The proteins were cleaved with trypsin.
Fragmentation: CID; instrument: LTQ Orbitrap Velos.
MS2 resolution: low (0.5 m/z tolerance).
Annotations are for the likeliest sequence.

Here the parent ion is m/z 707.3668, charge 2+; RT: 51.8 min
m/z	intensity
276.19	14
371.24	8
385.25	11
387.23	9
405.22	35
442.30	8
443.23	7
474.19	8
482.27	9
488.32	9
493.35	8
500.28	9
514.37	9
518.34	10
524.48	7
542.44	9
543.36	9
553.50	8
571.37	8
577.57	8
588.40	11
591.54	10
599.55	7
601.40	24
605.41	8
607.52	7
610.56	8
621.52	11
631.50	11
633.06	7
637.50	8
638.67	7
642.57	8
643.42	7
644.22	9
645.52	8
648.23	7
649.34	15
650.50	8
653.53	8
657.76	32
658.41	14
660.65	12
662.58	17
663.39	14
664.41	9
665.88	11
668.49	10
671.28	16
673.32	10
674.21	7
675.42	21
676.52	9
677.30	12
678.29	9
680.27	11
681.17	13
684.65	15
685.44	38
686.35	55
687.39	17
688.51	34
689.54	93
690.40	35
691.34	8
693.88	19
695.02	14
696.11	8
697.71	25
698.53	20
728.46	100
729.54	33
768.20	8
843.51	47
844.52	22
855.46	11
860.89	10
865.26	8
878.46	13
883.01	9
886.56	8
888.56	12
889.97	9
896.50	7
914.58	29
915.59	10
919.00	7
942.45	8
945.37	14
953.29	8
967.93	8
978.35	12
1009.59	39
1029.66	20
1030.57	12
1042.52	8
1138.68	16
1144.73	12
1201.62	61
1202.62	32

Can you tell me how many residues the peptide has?
Length: 13 residues.

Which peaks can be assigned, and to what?
y2 = 276.19, y3 = 405.22, y4 = 518.34, y5 = 631.50, y6 = 728.46, y7 = 843.51, y8 = 914.58, y9 = 1029.66, y10 = 1144.73, y11 = 1201.62, y11(2+) = 601.40, y12(2+) = 657.76, b4 = 385.25, b5 = 500.28, b6 = 571.37, b7 = 686.35, b10 = 1009.59, b11 = 1138.68, y3-H2O = 387.23, b5-H2O = 482.27, b9-H2O = 878.46, b7 13C = 687.39, y6 13C = 729.54, y7 13C = 844.52, y8 13C = 915.59, y9 13C = 1030.57, y11 13C = 1202.62

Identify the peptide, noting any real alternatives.
VLGDDADPLIETR
Posterior probability: 99%